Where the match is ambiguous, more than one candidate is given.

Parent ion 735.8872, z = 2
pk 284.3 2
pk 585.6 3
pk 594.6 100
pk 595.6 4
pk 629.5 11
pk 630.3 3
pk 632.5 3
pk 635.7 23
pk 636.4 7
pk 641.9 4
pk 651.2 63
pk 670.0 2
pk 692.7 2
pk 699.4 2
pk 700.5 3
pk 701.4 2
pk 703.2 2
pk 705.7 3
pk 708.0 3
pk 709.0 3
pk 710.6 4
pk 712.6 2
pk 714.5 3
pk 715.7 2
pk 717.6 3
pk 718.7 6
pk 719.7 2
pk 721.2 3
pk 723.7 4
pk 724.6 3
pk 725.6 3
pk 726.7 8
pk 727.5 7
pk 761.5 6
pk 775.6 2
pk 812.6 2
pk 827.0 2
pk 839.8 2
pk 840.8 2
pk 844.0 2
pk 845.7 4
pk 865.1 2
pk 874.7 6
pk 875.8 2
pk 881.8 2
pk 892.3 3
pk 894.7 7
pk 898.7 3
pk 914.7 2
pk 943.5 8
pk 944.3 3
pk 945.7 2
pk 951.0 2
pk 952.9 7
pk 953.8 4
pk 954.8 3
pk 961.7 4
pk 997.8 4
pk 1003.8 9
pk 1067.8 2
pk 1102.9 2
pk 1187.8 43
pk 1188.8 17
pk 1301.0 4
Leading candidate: AVLPESLEDLDAAK
P(correct): 0.99
Mods: none; Chemical formula: C64H107N15O24; Precursor error: -1.0 ppm; Explained intensity: 57%; Bond coverage: 7 of 13; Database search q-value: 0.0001; Organism: Selaginella moellendorffii; Neutral mass: 1469.760 Da
Peak identities: 284.3 [b_3], 594.6 [y_11++], 632.5 [y_6], 651.2 [y_12++], 710.6 [b_7], 761.5 [y_7], 839.8 [b_8], 874.7 [y_8], 875.8 [y_8 13C], 961.7 [y_9], 1067.8 [b_10], 1187.8 [y_11], 1188.8 [y_11 13C], 1301.0 [y_12]

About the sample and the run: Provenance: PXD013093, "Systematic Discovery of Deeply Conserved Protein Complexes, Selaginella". organism=Selaginella moellendorffii. The sample: run type: fraction series; material: green tissue; extract: native protein extract, size exclusion chromatography; fraction: SEC fraction 26. Protease used: trypsin. Acquisition was done on Orbitrap Fusion Lumos. Fragments were measured at unit resolution, so match them within 0.5 m/z.